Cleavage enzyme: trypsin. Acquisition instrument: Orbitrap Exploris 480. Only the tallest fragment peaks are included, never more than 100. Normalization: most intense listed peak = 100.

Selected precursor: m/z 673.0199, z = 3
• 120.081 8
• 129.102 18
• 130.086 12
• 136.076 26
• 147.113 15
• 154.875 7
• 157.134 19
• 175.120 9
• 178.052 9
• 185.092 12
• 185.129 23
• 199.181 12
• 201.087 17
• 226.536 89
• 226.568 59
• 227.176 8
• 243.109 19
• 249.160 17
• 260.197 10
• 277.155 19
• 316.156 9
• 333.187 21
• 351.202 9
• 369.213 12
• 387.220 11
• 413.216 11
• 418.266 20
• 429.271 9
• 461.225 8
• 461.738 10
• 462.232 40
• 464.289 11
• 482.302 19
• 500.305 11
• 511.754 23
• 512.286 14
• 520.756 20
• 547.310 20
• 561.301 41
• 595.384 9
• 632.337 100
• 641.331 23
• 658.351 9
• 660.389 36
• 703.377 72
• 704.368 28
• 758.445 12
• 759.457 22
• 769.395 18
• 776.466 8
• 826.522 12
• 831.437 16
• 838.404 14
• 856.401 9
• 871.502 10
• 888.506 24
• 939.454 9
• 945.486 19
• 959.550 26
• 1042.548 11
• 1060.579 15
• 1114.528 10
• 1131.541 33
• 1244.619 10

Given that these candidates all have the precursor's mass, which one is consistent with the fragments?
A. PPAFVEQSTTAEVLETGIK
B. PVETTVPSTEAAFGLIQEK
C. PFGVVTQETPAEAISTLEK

Choice A, PPAFVEQSTTAEVLETGIK. Matched ions (b and y): 13 for A, 1 for B and 1 for C.

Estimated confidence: 99%
Fragment matches:
imm. F: 120.081
y1-H2O: 129.102
y1-NH3: 130.086
y1: 147.113
y2: 260.197
b4: 413.216
y4: 418.266
b5: 512.286
y5: 547.310
b6: 641.331
y6: 660.389
y7: 759.457
b7: 769.395
b8-H2O: 838.404
y8: 888.506
b9-H2O: 939.454
y9: 959.550
y10: 1060.579